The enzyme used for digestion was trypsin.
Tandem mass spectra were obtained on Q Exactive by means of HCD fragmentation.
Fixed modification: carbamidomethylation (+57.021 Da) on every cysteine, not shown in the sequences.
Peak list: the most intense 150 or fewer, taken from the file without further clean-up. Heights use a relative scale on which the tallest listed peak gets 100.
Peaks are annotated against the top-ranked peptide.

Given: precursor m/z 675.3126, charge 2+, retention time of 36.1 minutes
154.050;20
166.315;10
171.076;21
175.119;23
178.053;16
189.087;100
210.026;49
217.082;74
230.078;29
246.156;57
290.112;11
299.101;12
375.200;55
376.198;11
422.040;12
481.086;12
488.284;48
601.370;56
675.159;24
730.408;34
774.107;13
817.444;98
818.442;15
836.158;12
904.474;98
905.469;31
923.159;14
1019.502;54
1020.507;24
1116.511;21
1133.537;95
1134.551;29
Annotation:
y1 175.119
a2 189.087
b2 217.082
internal ND 230.078
y2 246.156
y3 375.200
y4 488.284
y5 601.370
y6 730.408
y7 817.444
y7 isotope 818.442
y8 904.474
y8 isotope 905.469
y9 1019.502
y9 isotope 1020.507
y10-NH3 1116.511
y10 1133.537
Suggested sequence: SENDSSELIEAR (confident)
Molecular formula: C53H88N16O25 | Theoretical neutral mass: 1348.6107 Da | Cleavages seen: 10 of 11 | Precursor neutral mass: 1348.611 Da